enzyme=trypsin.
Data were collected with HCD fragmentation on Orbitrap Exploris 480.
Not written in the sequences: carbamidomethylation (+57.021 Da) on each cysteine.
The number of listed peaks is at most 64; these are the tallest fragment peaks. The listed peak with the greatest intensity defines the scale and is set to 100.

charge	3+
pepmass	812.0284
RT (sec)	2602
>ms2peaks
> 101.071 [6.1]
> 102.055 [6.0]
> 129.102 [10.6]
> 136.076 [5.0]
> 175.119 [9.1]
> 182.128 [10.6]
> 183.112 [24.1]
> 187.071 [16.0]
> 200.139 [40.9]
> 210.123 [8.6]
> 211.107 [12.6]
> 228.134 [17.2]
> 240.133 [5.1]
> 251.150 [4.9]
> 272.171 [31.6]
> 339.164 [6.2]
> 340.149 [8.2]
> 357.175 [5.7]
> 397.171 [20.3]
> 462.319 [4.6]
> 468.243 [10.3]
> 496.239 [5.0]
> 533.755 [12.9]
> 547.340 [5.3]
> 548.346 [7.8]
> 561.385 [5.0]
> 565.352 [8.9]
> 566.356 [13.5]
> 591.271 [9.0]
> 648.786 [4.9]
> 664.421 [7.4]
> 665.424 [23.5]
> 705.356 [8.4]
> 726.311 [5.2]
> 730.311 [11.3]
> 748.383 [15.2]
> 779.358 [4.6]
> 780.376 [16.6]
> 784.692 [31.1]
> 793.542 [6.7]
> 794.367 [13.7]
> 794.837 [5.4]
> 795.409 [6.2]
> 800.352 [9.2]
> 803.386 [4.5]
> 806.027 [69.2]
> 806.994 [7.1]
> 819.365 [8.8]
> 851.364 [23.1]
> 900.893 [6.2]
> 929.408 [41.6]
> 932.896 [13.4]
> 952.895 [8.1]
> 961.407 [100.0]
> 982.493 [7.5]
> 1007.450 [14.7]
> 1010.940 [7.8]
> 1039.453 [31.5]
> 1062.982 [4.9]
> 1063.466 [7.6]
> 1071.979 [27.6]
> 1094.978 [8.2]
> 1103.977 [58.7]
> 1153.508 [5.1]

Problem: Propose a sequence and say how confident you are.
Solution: QVEGVGYNQYDDSM[Oxidation]TASQNRR (almost certain)

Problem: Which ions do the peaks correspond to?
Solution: a(1)+ 101.071, imm(E) 102.055, imm(Y) 136.076, y(1)+ 175.119, int(EG) 187.071, a(2)+ 200.139, b(2)-H2O+ 210.123, b(2)-NH3+ 211.107, b(2)+ 228.134, b(3)-H2O+ 339.164, b(3)-NH3+ 340.149, b(3)+ 357.175, b(4)-NH3+ 397.171, b(5)-NH3+ 496.239, y(9)++ 533.755, y(10)++ 591.271, y(11)++ 648.786, y(12)++ 730.311, parent-H2O+++ 806.027, y(14)-CH4SO++ 819.365, y(14)++ 851.364, y(15)-CH4SO++ 900.893, y(16)-CH4SO++ 929.408, y(15)++ 932.896, y(16)-NH3++ 952.895, y(16)++ 961.407, y(18)-CH4SO++ 1007.450, y(17)++ 1010.940, y(18)++ 1039.453, y(19)-CH4SO++ 1071.979, y(19)-H2O++ 1094.978, y(19)++ 1103.977, y(20)++ 1153.508

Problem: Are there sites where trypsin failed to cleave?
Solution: Yes; the enzyme missed 1, after R20.

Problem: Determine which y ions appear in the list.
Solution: y1, y9, y10, y11, y12, y14, y15, y16, y17, y18, y19 and y20.

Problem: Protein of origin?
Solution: OmpA family protein (EAJ06_18815, A0A4Q5HBG8, Bacteroides intestinalis), residues 185 to 205 (not unique: other genes encoding it, 2).